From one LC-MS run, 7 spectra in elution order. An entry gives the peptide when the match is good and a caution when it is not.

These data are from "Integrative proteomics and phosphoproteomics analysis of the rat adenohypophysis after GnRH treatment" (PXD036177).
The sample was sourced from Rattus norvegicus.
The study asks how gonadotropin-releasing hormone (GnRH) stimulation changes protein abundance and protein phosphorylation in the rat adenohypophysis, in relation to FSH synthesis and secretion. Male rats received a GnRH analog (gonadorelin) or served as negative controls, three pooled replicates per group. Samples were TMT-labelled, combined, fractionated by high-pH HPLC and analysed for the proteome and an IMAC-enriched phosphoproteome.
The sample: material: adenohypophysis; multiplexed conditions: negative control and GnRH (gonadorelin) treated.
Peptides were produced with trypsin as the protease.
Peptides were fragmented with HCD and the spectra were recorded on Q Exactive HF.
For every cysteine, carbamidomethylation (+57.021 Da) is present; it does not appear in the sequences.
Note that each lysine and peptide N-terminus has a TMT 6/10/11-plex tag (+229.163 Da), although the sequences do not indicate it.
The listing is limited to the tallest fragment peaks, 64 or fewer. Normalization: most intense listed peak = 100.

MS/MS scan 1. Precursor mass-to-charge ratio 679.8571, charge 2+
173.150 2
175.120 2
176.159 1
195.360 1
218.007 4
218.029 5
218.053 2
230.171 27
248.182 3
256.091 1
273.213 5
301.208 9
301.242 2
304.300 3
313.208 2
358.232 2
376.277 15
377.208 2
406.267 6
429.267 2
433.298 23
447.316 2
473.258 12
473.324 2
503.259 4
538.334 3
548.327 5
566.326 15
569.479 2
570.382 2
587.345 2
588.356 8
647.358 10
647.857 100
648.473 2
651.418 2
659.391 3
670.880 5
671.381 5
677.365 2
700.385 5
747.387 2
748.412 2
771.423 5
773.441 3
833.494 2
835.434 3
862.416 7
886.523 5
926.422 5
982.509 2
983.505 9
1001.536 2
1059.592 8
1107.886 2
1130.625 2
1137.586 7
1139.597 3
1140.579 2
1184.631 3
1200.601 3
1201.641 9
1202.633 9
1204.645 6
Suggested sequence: M[+15.9949]FSAEN[+0.9840]GK, 90%
Calculated mass: 1357.6953 Da; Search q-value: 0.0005; Source protein: Transaldolase (Taldo1, Q9EQS0); Neutral mass: 1357.700 Da; Residues the ladder does not order: none
Ions assigned:
230.171 intact tag
376.277 y1
377.208 b1
433.298 y2
548.327 y3
647.857 p-CH4SO++
677.365 y4
747.387 b5-CH4SO
748.412 y5
835.434 y6
862.416 b6-CH4SO
926.422 b6
982.509 y7

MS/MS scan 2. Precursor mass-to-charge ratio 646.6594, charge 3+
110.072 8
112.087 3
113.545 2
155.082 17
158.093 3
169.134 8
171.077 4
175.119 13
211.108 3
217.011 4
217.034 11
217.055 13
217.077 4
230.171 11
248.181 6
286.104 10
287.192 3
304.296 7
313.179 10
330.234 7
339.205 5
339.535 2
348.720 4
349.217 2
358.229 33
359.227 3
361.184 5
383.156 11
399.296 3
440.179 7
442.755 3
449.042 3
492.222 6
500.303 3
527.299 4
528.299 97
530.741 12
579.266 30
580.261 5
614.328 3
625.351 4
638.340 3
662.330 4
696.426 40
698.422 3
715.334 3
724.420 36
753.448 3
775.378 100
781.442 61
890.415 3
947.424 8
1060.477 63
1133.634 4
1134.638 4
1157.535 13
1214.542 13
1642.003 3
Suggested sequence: GAP[+15.9949]GPVGPP[+15.9949]GDP[+15.9949]GLMGER, 75%
Neutral mass: 1936.956 Da
Ions assigned:
112.087 imm. R-NH3
155.082 GP internal
158.093 y1-NH3
171.077 P[+15.9949]G internal
175.119 y1
211.108 PP[+15.9949] internal
230.171 intact tag
286.104 P[+15.9949]GD internal
287.192 b1
330.234 a2
358.229 b2
361.184 y3
383.156 PP[+15.9949]GD internal
492.222 y4
500.303 a4
528.299 b4
530.741 y10++
579.266 y11++
625.351 b5
662.330 y6
696.426 a6
724.420 b6
753.448 a7
775.378 y7
781.442 b7
947.424 y9
1060.477 y10
1157.535 y11
1214.542 y12

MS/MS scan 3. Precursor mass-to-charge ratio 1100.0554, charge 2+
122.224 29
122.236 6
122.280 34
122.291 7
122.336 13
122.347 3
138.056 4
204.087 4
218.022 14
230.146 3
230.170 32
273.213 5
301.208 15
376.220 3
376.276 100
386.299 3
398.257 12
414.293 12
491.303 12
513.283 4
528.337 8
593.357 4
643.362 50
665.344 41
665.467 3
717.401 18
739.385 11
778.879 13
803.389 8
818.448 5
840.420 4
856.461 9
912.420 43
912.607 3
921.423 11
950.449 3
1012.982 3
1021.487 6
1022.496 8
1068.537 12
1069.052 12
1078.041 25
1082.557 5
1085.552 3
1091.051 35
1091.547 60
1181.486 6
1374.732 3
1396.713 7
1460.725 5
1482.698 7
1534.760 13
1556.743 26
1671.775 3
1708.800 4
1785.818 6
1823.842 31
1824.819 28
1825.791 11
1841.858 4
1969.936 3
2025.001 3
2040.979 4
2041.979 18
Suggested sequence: AINDCPTSSLATPEDK plus a sodium ion in place of a proton (+21.982 Da), site not determined, 90%
Neutral mass: 2198.096 Da
Ions assigned:
230.170 intact tag
273.213 a1
301.208 b1
376.276 y1
386.299 a2
414.293 b2
491.303 y2
528.337 b3
643.362 b4
739.385 y4
778.879 y12++
803.389 b5
840.420 y5
1091.051 p-H2O++
1091.547 p-NH3++
1396.713 y11
1460.725 b12
1556.743 y12
1671.775 y13
1708.800 b14
1785.818 y14
1823.842 b15

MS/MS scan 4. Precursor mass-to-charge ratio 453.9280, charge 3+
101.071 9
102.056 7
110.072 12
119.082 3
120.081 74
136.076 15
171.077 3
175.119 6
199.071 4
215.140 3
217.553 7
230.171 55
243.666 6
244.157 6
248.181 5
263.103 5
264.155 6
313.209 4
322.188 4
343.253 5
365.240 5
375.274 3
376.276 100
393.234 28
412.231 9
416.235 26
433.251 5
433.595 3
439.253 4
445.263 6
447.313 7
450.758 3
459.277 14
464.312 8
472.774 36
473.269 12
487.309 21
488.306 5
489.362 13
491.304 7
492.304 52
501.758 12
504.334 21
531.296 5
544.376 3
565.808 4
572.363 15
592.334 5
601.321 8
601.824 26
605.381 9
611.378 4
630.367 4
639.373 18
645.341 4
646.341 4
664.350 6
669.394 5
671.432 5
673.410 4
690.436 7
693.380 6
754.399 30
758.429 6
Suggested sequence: YVFDTQK picked at isotope +1, 90%
Calculated mass: 1357.7647 Da; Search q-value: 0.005; Source protein: Selenocysteine-specific elongation factor (Eefsec, A0A8I6AN39); Neutral mass: 1358.762 Da (M+1 peak); Residues the ladder does not order: none
Ions assigned:
101.071 imm. Q
120.081 imm. F
136.076 imm. Y
230.171 intact tag
244.157 y2-NH3++
263.103 FD internal
365.240 a1
376.276 y1
393.234 b1
464.312 a2
487.309 y2-NH3
492.304 b2
504.334 y2
605.381 y3
611.378 a3
639.373 b3
754.399 b4

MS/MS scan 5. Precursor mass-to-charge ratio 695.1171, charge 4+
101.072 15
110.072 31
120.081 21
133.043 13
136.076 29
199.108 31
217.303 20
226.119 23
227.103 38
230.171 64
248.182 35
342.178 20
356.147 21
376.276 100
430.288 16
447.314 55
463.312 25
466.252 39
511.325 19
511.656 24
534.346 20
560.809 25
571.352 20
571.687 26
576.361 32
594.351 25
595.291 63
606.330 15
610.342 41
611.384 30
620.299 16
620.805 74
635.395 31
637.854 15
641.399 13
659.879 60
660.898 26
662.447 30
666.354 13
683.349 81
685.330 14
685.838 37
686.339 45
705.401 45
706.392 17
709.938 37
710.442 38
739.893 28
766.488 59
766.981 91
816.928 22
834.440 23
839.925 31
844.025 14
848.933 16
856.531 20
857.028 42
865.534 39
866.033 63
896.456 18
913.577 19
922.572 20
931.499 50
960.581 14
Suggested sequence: KEMSADVVCMSLANVPPGEQR picked at isotope +1, 65%
Neutral mass: 2776.439 Da (M+1 peak)
Ions assigned:
101.072 imm. Q
133.043 imm. C(cam)
230.171 intact tag
342.178 y6++
560.809 b6++
610.342 b7++
659.879 b8++
683.349 y6
739.893 b9++
839.925 b11-H2O++
848.933 b11++
896.456 y8

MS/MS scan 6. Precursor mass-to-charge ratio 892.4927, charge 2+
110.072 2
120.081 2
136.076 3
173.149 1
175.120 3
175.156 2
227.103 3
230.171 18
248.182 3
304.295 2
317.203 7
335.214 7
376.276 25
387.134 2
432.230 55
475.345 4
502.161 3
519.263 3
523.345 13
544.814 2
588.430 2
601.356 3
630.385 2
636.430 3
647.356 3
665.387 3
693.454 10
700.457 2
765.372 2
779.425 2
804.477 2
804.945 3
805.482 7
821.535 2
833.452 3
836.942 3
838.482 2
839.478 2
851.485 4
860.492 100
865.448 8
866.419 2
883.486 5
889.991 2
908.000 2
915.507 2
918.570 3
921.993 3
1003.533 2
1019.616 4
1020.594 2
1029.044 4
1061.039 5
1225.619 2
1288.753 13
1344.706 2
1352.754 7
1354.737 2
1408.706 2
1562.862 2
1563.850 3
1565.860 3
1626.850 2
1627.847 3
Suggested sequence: SN[+0.9840]SM[+15.9949]VTLGCLVK, 99%
Calculated mass: 1782.9625 Da; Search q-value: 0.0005; Neutral mass: 1782.971 Da; Residues the ladder does not order: M4-V5, G8-C9
Ions assigned:
230.171 intact tag
317.203 b1
376.276 y1
432.230 b2
475.345 y2
519.263 b3
588.430 y3
765.372 b5
805.482 y5
860.492 p-CH4SO++
866.419 b6
883.486 p-H2O++
915.507 b7-CH4SO
918.570 y6
1019.616 y7
1288.753 y10-CH4SO
1344.706 b11-CH4SO
1352.754 y10
1408.706 b11

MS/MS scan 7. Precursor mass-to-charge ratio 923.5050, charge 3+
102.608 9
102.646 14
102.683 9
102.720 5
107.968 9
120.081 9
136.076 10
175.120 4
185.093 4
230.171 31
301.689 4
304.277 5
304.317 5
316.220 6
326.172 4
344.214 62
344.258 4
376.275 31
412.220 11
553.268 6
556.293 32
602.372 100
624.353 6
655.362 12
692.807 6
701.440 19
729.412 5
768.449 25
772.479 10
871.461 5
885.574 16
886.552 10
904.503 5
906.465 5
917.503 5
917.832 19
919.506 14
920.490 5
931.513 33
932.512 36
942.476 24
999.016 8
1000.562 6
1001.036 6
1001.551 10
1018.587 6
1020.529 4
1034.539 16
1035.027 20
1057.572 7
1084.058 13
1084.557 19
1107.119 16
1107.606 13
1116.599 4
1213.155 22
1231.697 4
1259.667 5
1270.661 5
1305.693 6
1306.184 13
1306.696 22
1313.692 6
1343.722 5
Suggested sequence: NPDVLYPSLNIGSFDLAVPEK, carrying a sodium ion in place of a proton (+21.982 Da) at an undetermined site, 90%
Source protein: Alpha-1,3/1,6-mannosyltransferase ALG2 (Alg2, A6KJG8); Neutral mass: 2767.493 Da
Ions assigned:
120.081 imm. F
136.076 imm. Y
185.093 PS internal
230.171 intact tag
301.689 y3++
316.220 a1
326.172 VPE internal
344.214 b1
376.275 y1
412.220 PSLN internal
556.293 b3
602.372 y3
655.362 b4
701.440 y4
768.449 b5
772.479 y5
885.574 y6
917.503 p-H2O+++
917.832 p-NH3+++
919.506 y15++
931.513 b6
932.512 b6 M+1
1001.036 y16++
1057.572 y17++
1107.119 y18++
1213.155 y20++
1313.692 y10